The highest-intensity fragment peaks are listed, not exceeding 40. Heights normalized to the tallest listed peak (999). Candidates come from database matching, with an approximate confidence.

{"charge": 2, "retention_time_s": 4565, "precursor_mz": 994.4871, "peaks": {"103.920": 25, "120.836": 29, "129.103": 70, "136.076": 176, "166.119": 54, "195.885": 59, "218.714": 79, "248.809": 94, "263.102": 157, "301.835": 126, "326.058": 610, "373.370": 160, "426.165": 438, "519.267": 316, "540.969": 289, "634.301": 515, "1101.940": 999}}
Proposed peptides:
- FDYIIEQQAFVDIDSGK [90%]
Mods: none | Molecular formula: C91H134N20O30 | Theoretical neutral mass: 1986.9575 Da | Precursor error: +1.1 ppm | Bond coverage: 4 of 16 | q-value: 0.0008 | Order not shown by the fragments: F1-D2, I4-V11, I13-K17
Peak annotations:
519.267 y5
634.301 y6 +D
263.102 b2 +FD
426.165 b3 +Y
129.103 y1-H2O
136.076 imm(Y)

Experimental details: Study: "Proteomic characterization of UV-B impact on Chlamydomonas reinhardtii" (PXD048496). Derived from Chlamydomonas reinhardtii. Proteolysis was carried out with trypsin. MS/MS acquired on Q Exactive HF.